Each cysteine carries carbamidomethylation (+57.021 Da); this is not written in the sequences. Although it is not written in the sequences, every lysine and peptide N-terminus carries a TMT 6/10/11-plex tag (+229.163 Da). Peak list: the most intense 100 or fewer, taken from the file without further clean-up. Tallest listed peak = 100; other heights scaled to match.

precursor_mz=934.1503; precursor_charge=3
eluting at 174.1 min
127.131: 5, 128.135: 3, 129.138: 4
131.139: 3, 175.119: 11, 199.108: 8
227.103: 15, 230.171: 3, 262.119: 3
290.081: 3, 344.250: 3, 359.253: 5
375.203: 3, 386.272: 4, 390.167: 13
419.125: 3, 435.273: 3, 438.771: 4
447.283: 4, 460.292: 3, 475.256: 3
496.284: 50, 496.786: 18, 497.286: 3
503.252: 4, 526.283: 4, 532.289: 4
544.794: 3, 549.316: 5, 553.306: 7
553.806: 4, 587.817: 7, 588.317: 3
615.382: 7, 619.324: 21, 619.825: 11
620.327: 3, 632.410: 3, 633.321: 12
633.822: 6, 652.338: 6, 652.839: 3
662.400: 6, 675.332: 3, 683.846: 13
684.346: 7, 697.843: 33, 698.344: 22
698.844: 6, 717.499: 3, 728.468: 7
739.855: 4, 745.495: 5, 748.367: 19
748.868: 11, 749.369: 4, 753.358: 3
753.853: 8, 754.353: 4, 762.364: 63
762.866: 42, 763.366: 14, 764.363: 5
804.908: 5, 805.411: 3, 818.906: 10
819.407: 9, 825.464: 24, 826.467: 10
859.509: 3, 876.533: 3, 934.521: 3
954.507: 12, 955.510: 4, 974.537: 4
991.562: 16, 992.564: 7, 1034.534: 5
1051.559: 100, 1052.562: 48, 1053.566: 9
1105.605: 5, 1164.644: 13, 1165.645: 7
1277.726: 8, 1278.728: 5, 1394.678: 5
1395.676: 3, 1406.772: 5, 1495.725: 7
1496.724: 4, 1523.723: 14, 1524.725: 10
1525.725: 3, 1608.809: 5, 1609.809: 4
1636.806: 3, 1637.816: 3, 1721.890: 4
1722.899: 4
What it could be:
1) RVFIMDNCEELIPEYLNFIR [0.99]
Modifications: only the fixed ones
Calculated monoisotopic mass: 2799.4291 Da
Precursor mass error: -0.0 ppm
Matched intensity: 84%
Backbone bonds with an ion: 17 of 19
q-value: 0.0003
Taxon: Homo sapiens
Measured neutral mass: 2799.429 Da
Fragment assignments: 127.13: tag reporter; 128.14: tag reporter; 129.14: tag reporter; 131.14: tag reporter; 175.12: y1; 199.11: int(PE-CO); 227.10: int(PE); 230.17: intact tag; 262.12: int(NF); 290.08: int(CE); 375.20: int(LNF); 386.27: b1; 390.17: int(PEY); 419.13: int(CEE); 435.27: y3; 438.77: b5 2+; 496.28: b6 2+; 496.79: b6 2+ 13C; 497.29: b6 2+ 13C2; 503.25: int(IPEY); 526.28: y8 2+; 532.29: y4-NH3; 544.79: b7-NH3 2+; 549.32: y4; 553.31: b7 2+; 553.81: b7 2+ 13C; 615.38: b3-NH3; 632.41: b3; 633.32: b8 2+; 633.82: b8 2+ 13C; 662.40: y5; 697.84: b9 2+; 698.34: b9 2+ 13C; 698.84: b9 2+ 13C2; 717.50: a4; 728.47: b4-NH3; 745.50: b4; 753.36: b10-H2O 2+; 753.85: b10-NH3 2+; 754.35: b10-NH3 2+ 13C; 762.36: b10 2+; 762.87: b10 2+ 13C; 763.37: b10 2+ 13C2; 764.36: int(PEYLNF); 818.91: b11 2+; 819.41: b11 2+ 13C; 825.46: y6; 826.47: y6 13C; 859.51: b5-NH3; 876.53: b5; 954.51: y7; 955.51: y7 13C; 974.54: b6-NH3; 991.56: b6; 992.56: b6 13C; 1034.53: y8-NH3; 1051.56: y8; 1052.56: y8 13C; 1053.57: y8 13C2; 1105.61: b7; 1164.64: y9; 1165.65: y9 13C; 1277.73: y10; 1278.73: y10 13C; 1394.68: b9; 1395.68: b9 13C; 1406.77: y11; 1495.73: a10; 1496.72: a10 13C; 1523.72: b10; 1524.73: b10 13C; 1525.73: b10 13C2; 1608.81: a11; 1609.81: a11 13C; 1636.81: b11; 1637.82: b11 13C

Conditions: The analysed material came from Homo sapiens. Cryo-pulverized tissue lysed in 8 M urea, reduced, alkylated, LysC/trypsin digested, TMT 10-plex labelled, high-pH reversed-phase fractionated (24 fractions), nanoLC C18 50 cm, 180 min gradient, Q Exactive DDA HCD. Sample conditions: material: lung tissue; clinical group: never-smoker lung adenocarcinoma without EGFR or ALK alteration; extract: tryptic peptides, high-pH reversed-phase fraction, global proteome; fraction: 8. Proteins were proteolysed with trypsin. Mass spectrometer Q Exactive, fragmentation HCD.